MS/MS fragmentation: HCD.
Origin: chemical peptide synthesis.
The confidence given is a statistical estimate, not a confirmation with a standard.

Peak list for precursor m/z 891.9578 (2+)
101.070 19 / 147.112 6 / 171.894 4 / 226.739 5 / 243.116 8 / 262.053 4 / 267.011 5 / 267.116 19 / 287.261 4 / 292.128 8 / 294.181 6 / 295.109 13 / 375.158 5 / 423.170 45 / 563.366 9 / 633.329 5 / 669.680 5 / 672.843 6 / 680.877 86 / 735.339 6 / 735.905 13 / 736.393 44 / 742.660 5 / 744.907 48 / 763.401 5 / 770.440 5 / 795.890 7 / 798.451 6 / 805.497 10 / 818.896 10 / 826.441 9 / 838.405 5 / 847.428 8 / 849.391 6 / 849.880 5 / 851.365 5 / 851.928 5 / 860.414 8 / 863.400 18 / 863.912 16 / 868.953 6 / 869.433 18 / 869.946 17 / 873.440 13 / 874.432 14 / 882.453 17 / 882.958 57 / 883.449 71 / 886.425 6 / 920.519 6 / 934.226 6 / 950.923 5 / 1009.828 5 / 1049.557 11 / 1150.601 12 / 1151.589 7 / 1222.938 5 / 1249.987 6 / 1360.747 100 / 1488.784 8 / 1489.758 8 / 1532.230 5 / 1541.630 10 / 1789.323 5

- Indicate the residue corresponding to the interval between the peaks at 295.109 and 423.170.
  Peak-to-peak difference 128.061; matches glutamine (Q), residue mass 128.059.

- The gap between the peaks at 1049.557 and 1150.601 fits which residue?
  The two peaks differ by 101.044; this matches threonine (T), residue mass 101.048.

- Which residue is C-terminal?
  That is lysine (K).

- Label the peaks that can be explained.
  imm Q (101.070), y1 (147.112), a2 (267.116), int(YQ) (292.128), y2 (294.181), b2 (295.109), b3 (423.170), y4 (563.366), y11++ (680.877), y12-H2O++ (735.905), y12-NH3++ (736.393), y12++ (744.907), y6 (805.497), b13++ (818.896), y13++ (826.441), b7 (863.400), prec-H2O++ (882.958), prec-NH3++ (883.449), y7 (920.519), y8 (1049.557), y9 (1150.601), y11 (1360.747), y12 (1488.784), b12 (1489.758)

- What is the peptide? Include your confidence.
  1) MYQPLTEDEIRIFK (0.99)

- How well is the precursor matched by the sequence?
  Against the calculated m/z of 891.9584, the error is -0.7 ppm.

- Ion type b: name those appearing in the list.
  b2, b3, b7, b12 and b13.

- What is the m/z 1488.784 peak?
  The peak at m/z 1488.784 is the ion y12, which here means the last 12 residues (QPLTEDEIRIFK), charge 1+.